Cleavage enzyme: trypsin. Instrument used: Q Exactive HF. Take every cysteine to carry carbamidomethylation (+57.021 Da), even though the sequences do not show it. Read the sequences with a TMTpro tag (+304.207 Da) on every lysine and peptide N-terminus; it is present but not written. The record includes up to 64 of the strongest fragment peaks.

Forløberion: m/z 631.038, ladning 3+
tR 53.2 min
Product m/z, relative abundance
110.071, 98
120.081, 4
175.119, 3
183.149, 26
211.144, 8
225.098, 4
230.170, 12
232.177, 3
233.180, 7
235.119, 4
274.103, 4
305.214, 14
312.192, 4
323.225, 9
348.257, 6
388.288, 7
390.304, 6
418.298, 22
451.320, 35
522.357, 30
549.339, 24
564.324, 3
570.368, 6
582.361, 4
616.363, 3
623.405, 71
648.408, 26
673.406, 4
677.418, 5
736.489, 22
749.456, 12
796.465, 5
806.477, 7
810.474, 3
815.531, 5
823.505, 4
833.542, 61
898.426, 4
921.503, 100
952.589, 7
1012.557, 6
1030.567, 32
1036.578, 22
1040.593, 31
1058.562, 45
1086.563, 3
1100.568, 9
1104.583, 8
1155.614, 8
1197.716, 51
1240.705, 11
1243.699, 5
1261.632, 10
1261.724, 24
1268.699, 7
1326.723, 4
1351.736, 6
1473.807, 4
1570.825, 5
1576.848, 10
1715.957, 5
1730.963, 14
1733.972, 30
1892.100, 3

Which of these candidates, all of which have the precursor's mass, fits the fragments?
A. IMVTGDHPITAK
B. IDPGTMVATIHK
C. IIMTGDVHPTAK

A, namely IMVTGDHPITAK. Ion types: b and y; matched: 16 for A, 4 for B and 6 for C.

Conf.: high
Assigned peaks: immonium H (110.07) | PI-CO internal (183.15) | PI internal (211.14) | HP internal (235.12) | TGD internal (274.10) | cleaved tag (305.21) | PIT internal (312.19) | a1 (390.30) | b1 (418.30) | y1 (451.32) | y2 (522.36) | b2 (549.34) | y3 (623.41) | b3 (648.41) | y4 (736.49) | b4 (749.46) | b5 (806.48) | y5-H2O (815.53) | y5 (833.54) | b6 (921.50) | y6-H2O (952.59) | a7 (1030.57) | b7 (1058.56) | b8 (1155.61) | a9 (1240.71) | y9 (1243.70) | b9 (1268.70) | b10-H2O (1351.74) | y11 (1473.81)